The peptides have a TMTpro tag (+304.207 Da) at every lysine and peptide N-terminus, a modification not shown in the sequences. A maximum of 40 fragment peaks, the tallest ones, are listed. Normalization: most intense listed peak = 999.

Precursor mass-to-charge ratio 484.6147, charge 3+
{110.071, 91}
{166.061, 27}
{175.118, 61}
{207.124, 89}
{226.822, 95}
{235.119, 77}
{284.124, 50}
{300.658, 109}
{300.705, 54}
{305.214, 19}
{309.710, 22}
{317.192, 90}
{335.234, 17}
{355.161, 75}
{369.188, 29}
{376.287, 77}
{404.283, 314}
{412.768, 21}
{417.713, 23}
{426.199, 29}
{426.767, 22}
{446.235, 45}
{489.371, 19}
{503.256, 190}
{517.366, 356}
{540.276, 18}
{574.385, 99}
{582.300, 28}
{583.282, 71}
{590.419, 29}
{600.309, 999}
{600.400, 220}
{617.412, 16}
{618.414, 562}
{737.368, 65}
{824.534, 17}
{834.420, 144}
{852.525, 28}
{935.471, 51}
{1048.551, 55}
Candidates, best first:
- VITPHPGEAAR (99%)
Modifications: only the fixed ones | Formula: C58[13C]7H107N17[15N]2O18 | Theoretical neutral mass: 1450.8217 Da | Mass error: +0.4 ppm | Explained intensity: 92% | Neutral mass: 1450.822 Da
Marked peaks:
Imm-H 110.071
y1 175.118
internal PH-CO 207.124
internal PH 235.119
internal PGE 284.124
y6^2 300.658
intact tag 305.214
y3 317.192
internal PGEA 355.161
y7^2 369.188
a1 376.287
b1 404.283
y8^2 417.713
internal PGEAA 426.199
b5^2 426.767
y4 446.235
a2 489.371
y5 503.256
b2 517.366
y6-H2O 582.300
y6-NH3 583.282
a3 590.419
y6 600.309
b3-H2O 600.400
b3 618.414
y7 737.368
a5 824.534
y8 834.420
b5 852.525
y9 935.471
y10 1048.551

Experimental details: Proteins were subjected to digestion with trypsin. What were the spectra measured on? Orbitrap Fusion Lumos.